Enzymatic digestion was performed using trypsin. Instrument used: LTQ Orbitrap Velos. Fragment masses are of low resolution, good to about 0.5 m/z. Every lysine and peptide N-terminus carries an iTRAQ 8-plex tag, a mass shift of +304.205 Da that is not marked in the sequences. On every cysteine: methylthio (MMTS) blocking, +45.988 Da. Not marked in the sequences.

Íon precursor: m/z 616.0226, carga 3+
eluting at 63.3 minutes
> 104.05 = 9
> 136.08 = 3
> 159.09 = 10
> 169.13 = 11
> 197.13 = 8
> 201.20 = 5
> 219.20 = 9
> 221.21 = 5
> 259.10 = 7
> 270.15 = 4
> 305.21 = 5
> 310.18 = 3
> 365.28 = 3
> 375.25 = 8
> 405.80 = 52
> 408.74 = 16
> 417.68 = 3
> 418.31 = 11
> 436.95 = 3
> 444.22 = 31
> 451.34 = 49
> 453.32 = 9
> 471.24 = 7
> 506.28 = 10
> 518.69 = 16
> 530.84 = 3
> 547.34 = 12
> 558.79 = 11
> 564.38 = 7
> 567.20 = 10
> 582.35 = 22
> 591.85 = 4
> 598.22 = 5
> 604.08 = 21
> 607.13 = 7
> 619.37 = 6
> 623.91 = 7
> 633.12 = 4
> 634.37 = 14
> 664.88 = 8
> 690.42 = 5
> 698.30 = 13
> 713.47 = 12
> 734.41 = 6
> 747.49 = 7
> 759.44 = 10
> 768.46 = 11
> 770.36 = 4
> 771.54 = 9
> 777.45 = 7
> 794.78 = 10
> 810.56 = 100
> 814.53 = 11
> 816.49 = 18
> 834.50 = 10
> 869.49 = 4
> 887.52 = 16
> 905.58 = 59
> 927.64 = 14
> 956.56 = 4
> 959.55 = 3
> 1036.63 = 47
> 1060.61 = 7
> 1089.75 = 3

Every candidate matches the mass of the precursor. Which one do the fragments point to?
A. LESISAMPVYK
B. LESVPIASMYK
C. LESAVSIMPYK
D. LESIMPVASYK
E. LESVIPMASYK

LESISAMPVYK (A). Totals of matched b and y ions: 13 for A, 5 for B, 5 for C, 6 for D and 5 for E.

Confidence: very high, 99%
Labelled peaks: {"imm(M)": 104.05, "imm(Y)": 136.08, "y4++": 405.80, "b5-H2O++": 408.74, "b5++": 417.68, "b1": 418.31, "b6-H2O++": 444.22, "y1": 451.34, "b6++": 453.32, "y5++": 471.24, "b7++": 518.69, "b2": 547.34, "b8-H2O++ or b8-NH3++": 558.79, "b8++": 567.20, "y8++": 607.13, "b3": 634.37, "b10++": 698.30, "y3": 713.47, "b4": 747.49, "y4": 810.56, "b5-H2O": 816.49, "b5": 834.50, "b6-H2O": 887.52, "b6": 905.58, "b7": 1036.63}